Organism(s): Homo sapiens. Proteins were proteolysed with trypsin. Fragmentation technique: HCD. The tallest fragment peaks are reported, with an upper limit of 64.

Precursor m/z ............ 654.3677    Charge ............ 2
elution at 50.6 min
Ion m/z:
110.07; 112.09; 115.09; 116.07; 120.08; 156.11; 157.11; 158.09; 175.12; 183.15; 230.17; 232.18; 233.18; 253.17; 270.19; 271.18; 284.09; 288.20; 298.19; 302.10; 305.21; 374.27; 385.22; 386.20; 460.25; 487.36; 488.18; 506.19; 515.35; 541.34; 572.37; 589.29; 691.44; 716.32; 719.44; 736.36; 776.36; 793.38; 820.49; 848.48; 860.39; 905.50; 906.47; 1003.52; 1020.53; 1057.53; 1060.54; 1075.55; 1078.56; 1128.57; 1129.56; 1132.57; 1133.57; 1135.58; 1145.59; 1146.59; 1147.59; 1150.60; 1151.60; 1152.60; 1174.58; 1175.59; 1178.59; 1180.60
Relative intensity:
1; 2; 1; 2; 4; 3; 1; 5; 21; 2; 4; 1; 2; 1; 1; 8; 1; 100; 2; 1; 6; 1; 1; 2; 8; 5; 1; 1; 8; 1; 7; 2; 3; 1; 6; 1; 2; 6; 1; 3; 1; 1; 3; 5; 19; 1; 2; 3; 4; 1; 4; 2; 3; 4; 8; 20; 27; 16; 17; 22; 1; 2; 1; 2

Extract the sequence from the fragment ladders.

The precursor is at m/z 654.3677, its charge is 2+, and its neutral mass is 1306.721 Da.

y series read C-terminus first; origin at water plus a proton (19.018):
y1 175.12: +156.10 = R
y2 288.20: +113.08 = L/I
y4 460.25: +172.05 = perhaps D + G (order unknown)
y5 589.29: +129.04 = E
y6 736.36: +147.07 = F
y7 793.38: +57.02 = G
y8 906.47: +113.09 = L/I
Beyond the last y ion, up to the whole peptide (MH+): 401.26 = P with the terminal +304.21

Reading the b ions from the N-terminus, with a proton (1.007) as the start:
b2 515.35: +514.34 = perhaps L/I + P, after taking off the terminal +304.21 (order unknown)
b3 572.37: +57.02 = G
b4 719.44: +147.07 = F
b5 848.48: +129.04 = E
b6 905.50: +57.02 = G
b7 1020.53: +115.03 = D
The gap from the last b ion to the whole peptide (MH+, less water) is 269.19, which corresponds to perhaps L/I + R (order unknown)

The peptide in the match is [+304.2071]-PIGFEGDLR, at 1306.721 Da by calculation. Note that the steps do not separate L from I.

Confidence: 0.99
Annotation: 112.09 imm. R-NH3, 120.08 imm. F, 157.11 y1-H2O, 158.09 y1-NH3, 175.12 y1, 270.19 y2-H2O, 271.18 y2-NH3, 284.09 internal EGD-H2O, 288.20 y2, 302.10 internal EGD, 305.21 whole tag, 374.27 a1, 385.22 y3-H2O, 386.20 y3-NH3, 460.25 y4, 487.36 a2, 515.35 b2, 572.37 b3, 589.29 y5, 691.44 a4, 719.44 b4, 736.36 y6, 776.36 y7-NH3, 793.38 y7, 820.49 a5, 848.48 b5, 905.50 b6, 906.47 y8, 1020.53 b7